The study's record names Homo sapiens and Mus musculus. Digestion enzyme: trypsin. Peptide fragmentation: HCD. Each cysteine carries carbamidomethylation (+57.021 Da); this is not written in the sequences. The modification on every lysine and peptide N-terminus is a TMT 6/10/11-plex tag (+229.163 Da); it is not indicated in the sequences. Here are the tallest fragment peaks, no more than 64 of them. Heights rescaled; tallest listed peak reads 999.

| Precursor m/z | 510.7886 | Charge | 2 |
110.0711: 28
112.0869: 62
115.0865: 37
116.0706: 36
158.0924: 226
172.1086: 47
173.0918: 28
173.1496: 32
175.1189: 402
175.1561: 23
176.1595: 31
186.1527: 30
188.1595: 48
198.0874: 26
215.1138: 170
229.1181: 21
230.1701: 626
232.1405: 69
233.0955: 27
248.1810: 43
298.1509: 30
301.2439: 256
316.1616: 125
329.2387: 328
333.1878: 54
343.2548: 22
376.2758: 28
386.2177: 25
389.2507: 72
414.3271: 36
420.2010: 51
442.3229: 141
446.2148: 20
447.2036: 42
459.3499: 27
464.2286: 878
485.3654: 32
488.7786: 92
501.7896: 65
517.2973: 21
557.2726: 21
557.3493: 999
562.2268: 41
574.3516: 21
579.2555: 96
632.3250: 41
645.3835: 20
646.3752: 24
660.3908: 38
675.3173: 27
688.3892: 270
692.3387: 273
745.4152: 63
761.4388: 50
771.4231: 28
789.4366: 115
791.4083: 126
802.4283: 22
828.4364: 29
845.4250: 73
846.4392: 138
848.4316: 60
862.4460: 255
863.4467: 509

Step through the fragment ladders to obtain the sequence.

Taking the precursor at m/z 510.7886 with its charge of 2+, we get a neutral mass of 1019.563 Da.

The y ladder begins at 19.018 (water plus a proton) and is read from the C-terminus:
y1 175.1189: +156.1011 = R
y2 232.1405: +57.0216 = G
y3 333.1878: +101.0473 = T
y4 464.2286: +131.0408 = M
y5 579.2555: +115.0269 = D
y6 692.3387: +113.0832 = L/I
From the final y ion to the whole peptide (MH+): 328.23 = V with the terminal +229.16

b series from the N-terminal end, starting value H+ (1.007):
b1 329.2387: +328.2314 = V with the terminal +229.16
b2 442.3229: +113.0842 = L/I
b3 557.3493: +115.0264 = D
b4 688.3892: +131.0399 = M
b5 789.4366: +101.0474 = T
Remainder from the last b ion to MH+ minus water: 213.12 = perhaps G + R, or N + V (order unknown)

The match is the peptide VIDMTGR. Its calculated mass is 1019.564 Da. Caveat: nothing in these steps tells L from I.

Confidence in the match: 0.99
Annotation: 557.3493: b3+, 464.2286: y4+, 230.1701: intact tag, 175.1189: y1+, 329.2387: b1+, 692.3387: y6+, 688.3892: b4+, 301.2439: a1+, 158.0924: y1-NH3+, 215.1138: y2-NH3+, 442.3229: b2+, 316.1616: y3-NH3+, 789.4366: b5+, 579.2555: y5+, 232.1405: y2+, 112.0869: imm(R-NH3), 333.1878: y3+, 761.4388: a5+, 447.2036: y4-NH3+, 562.2268: y5-NH3+, 660.3908: a4+, 414.3271: a2+, 771.4231: b5-H2O+, 675.3173: y6-NH3+, 233.0955: internal-MT, 229.1181: internal-ID, 446.2148: y4-H2O+